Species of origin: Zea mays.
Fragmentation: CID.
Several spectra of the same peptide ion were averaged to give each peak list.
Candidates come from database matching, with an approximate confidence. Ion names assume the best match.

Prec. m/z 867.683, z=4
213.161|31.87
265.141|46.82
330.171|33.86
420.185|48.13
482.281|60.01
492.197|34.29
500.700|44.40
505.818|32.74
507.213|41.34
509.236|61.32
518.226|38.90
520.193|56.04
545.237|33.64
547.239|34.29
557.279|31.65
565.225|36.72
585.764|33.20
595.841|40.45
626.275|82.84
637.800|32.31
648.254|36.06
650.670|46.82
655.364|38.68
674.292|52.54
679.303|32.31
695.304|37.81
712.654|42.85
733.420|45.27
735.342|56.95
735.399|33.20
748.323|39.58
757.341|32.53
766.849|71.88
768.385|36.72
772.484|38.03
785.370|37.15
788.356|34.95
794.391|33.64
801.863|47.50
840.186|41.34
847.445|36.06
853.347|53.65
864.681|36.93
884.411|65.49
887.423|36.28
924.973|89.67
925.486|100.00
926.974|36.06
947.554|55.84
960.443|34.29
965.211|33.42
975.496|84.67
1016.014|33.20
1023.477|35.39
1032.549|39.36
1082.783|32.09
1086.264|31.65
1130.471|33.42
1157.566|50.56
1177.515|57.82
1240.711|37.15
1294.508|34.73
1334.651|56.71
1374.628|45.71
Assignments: y4 at 482.281, y17++ at 924.973, y18++ +T at 975.496, y18+++ at 650.670, b5 at 507.213, b8 +SC(+57.02)V at 853.347, y17++ 13C at 925.486
Top candidate: SNSAFSC(+57.02)VFEYLLTPNLTPAVTQC(+57.02)LTAVAHR
How sure: tentative, 60%